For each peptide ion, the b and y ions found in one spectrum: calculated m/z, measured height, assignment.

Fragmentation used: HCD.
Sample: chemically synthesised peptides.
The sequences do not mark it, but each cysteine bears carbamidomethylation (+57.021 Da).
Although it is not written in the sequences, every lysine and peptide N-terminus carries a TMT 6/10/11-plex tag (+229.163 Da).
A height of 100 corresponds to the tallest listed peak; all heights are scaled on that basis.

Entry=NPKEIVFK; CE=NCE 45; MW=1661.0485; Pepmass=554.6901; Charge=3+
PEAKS
344.213 <100> = b1 | 464.287 <74> = b4²⁺ | 523.344 <70> = y2 | 376.276 <59> = y1 |
622.413 <50> = y3 | 659.929 <45> = y7²⁺ | 520.829 <34> = b5²⁺ | 735.497 <25> = y4 |
864.539 <20> = y5 | 570.363 <15> = b6²⁺ | 927.566 <13> = b4 | 399.766 <10> = b3²⁺ |
441.266 <6> = b2 | 611.402 <6> = y6²⁺ | 1040.651 <5> = b5 | 798.524 <4> = b3 |
643.897 <3> = b7²⁺ | 1139.719 <2> = b6 | 1221.797 <1> = y6

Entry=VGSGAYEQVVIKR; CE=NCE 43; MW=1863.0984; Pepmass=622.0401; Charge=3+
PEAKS
601.351 <100> = b5 | 175.119 <66> = y1 | 764.414 <49> = b6 | 530.314 <42> = b4 |
329.239 <39> = b1 | 893.457 <31> = b7 | 386.260 <27> = b2 | 1021.515 <23> = b8 |
768.441 <22> = y12²⁺ | 486.332 <19> = y6²⁺ | 744.529 <19> = y4 | 843.598 <15> = y5 |
473.292 <12> = b3 | 645.461 <11> = y3 | 971.656 <11> = y6 | 1100.699 <11> = y7 |
845.501 <10> = b12²⁺ | 532.377 <8> = y2 | 1120.584 <8> = b9 | 372.768 <6> = y4²⁺ |
632.385 <6> = y8²⁺ | 696.414 <6> = y10²⁺ | 1263.762 <6> = y8 | 422.303 <5> = y5²⁺ |
1535.874 <5> = y12 | 550.853 <4> = y7²⁺ | 739.930 <4> = y11²⁺ | 1219.652 <4> = b10 |
1391.821 <4> = y10 | 1478.853 <4> = y11 | 323.234 <3> = y3²⁺ | 266.692 <2> = y2²⁺ |
667.903 <2> = y9²⁺

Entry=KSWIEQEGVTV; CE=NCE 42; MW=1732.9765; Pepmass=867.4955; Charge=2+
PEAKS
551.837 <100> = b5²⁺ | 615.866 <62> = b6²⁺ | 219.134 <48> = y2 | 587.428 <48> = b1 |
674.460 <32> = b2 | 860.539 <32> = b3 | 708.898 <24> = b8²⁺ | 680.387 <23> = b7²⁺ |
1102.666 <16> = b5 | 973.624 <15> = b4 | 118.086 <10> = y1 | 1230.725 <4> = b6 |
1416.789 <3> = b8 | 1359.767 <2> = b7

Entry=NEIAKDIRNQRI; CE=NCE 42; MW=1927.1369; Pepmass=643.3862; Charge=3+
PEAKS
343.706 <100> = y5²⁺ | 400.248 <78> = y6²⁺ | 565.335 <72> = b6²⁺ | 344.213 <42> = b1 |
473.256 <31> = b2 | 586.340 <27> = b3 | 1129.662 <25> = b6 | 530.305 <20> = y4 |
657.377 <11> = b4 | 686.406 <11> = y5 | 507.821 <7> = b5²⁺ | 621.877 <7> = b7²⁺ |
671.909 <6> = y9²⁺ | 288.203 <5> = y2 | 416.262 <4> = y3 | 728.451 <3> = y10²⁺ |
792.973 <3> = y11²⁺ | 132.102 <2> = y1